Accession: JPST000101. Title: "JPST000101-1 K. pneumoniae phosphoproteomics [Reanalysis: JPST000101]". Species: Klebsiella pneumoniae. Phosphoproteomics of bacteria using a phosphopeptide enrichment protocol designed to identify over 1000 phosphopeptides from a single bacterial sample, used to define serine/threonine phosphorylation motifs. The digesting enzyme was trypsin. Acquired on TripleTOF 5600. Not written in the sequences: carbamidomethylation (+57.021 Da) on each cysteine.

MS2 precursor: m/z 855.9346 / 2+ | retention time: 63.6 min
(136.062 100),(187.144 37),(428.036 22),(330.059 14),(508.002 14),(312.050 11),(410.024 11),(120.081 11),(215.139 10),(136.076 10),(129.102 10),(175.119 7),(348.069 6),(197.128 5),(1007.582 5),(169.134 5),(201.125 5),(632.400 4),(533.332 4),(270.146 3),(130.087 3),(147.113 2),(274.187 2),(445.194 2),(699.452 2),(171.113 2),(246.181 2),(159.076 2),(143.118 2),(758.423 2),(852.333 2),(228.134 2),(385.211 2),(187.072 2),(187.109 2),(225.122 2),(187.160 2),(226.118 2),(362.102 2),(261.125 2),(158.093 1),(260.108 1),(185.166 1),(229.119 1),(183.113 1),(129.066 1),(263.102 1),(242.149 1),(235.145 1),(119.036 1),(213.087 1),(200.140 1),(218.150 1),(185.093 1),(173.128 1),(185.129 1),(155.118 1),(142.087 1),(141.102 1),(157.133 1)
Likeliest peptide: TIDDMQFDIVSTVVK
ID confidence: 99%
Theoretical neutral mass: 1709.8546 Da
Mass error: +0.0 ppm
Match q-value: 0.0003
Fragment ions: Imm-F at 120.081, y1-H2O at 129.102, y1-NH3 at 130.087, y1 at 147.113, a2 at 187.144, b2-H2O at 197.128, b2 at 215.139, y2 at 246.181, internal DDM at 362.102, b4 at 445.194, y5 at 533.332, y6 at 632.400, y9 at 1007.582